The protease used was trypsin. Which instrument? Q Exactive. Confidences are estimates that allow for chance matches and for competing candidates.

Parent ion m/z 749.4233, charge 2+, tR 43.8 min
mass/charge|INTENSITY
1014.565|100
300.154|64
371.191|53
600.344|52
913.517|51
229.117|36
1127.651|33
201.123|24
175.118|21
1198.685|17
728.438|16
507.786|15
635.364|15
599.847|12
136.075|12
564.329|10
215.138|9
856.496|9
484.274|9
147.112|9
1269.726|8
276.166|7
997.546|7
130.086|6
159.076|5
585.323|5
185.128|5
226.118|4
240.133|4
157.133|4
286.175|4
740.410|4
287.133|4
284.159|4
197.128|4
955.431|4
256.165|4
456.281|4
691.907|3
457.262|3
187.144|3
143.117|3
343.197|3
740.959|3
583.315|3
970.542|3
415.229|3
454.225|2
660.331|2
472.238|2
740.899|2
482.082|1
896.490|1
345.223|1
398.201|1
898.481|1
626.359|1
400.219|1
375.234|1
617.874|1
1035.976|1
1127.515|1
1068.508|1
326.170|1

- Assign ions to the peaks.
  1014.565 y9; 300.154 b3; 371.191 b4; 600.344 y5; 913.517 y8; 229.117 b2; 1127.651 y10; 201.123 a2; 175.118 y1; 1198.685 y11; 728.438 y6; 507.786 y9²⁺; 635.364 y12²⁺; 599.847 y11²⁺; 564.329 y10²⁺; 215.138 int. IT; 856.496 y7; 484.274 b5; 1269.726 y12; 276.166 y2; 997.546 y9-NH3; 159.076 int. TG; 585.323 b6; 185.128 int. LA; 226.118 int. PQ; 157.133 int. LA-CO; 286.175 int. AIT; 740.410 parent-H2O²⁺; 287.133 int. TGQ; 197.128 int. IT-H2O; 256.165 int. LAA; 456.281 a5; 691.907 y13²⁺; 457.262 y8²⁺; 187.144 int. IT-CO; 343.197 a4; 583.315 y5-NH3; 415.229 int. TGQK; 896.490 y8-NH3; 626.359 y12-H2O²⁺; 400.219 int. ITGQ; 375.234 y3

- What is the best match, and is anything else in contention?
  DLAAITGQKPQVTR, 99%

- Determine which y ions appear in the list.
  y1, y2, y3, y5, y6, y7, y8, y9, y10, y11, y12 and y13.

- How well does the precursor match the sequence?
  The error is +0.6 ppm, given a calculated m/z of 749.4228.

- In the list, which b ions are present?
  b2, b3, b4, b5 and b6.

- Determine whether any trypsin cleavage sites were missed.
  The peptide contains none.